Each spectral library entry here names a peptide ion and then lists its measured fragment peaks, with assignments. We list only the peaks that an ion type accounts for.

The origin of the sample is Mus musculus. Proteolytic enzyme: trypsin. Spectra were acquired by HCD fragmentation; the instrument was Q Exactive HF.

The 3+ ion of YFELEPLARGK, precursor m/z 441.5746
102.06	16	Imm-E
120.08	38	Imm-F
129.10	12	y1-H2O
130.09	10	y1-NH3
136.08	100	Imm-Y
147.11	14	y1
215.14	23	internal EL-CO
225.12	7	internal EL-H2O
243.13	13	internal EL
249.12	12	internal FE-CO
277.12	20	internal FE
283.14	40	a2
311.14	9	b2
321.21	25	y6²⁺
376.72	12	y7-H2O²⁺
390.20	5	internal FEL
431.27	19	y4
497.79	5	y9-H2O²⁺
544.36	13	y5
624.38	4	y6-NH3
641.41	69	y6
752.44	5	y7-H2O
770.45	13	y7
883.54	8	y8
Estimated confidence: very strong, 99%

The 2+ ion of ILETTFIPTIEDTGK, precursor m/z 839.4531
120.08	6	Imm-F
199.18	37	a2
227.18	33	b2
243.13	8	internal LE
249.12	4	internal TF
305.18	7	y3
332.16	6	internal TTF-H2O
350.17	4	internal TTF
356.22	8	b3
420.21	6	y4
463.25	4	internal TTFI
540.30	5	b5-H2O
549.25	9	y5
556.26	13	internal PTIED
657.31	3	internal PTIEDT
662.33	6	y6
687.37	7	b6-H2O
705.38	4	b6
842.42	7	y8-H2O
860.43	100	y8
973.52	22	y9
1120.59	18	y10
1221.63	10	y11
1322.68	9	y12
1451.73	7	y13
Estimated confidence: very strong, 99%

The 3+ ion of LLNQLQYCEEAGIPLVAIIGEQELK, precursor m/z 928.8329
102.06	9	Imm-E
147.11	12	y1
183.15	52	internal IP-CO
211.14	82	internal IP
243.11	7	internal NQ
260.20	10	y2
310.21	47	internal PLV
356.19	8	internal LNQ
381.25	53	internal GIPL
444.17	8	internal GEQE
469.28	11	b4
494.33	29	internal PLVAI
517.30	11	y4
582.36	15	b5
607.42	10	internal PLVAII
646.34	17	y5
655.39	23	y12²⁺
693.39	9	b6-NH3
703.36	82	y6
710.42	18	b6
816.44	64	y7
873.48	13	b7
1000.57	68	y9
1099.63	39	y10
1105.53	10	b9
1212.73	10	y11
1234.57	11	b10
1305.61	8	b11
1309.77	100	y12
1345.61	12	b12-NH3
1362.64	29	b12
1475.72	15	b13
Estimated confidence: very strong, 99%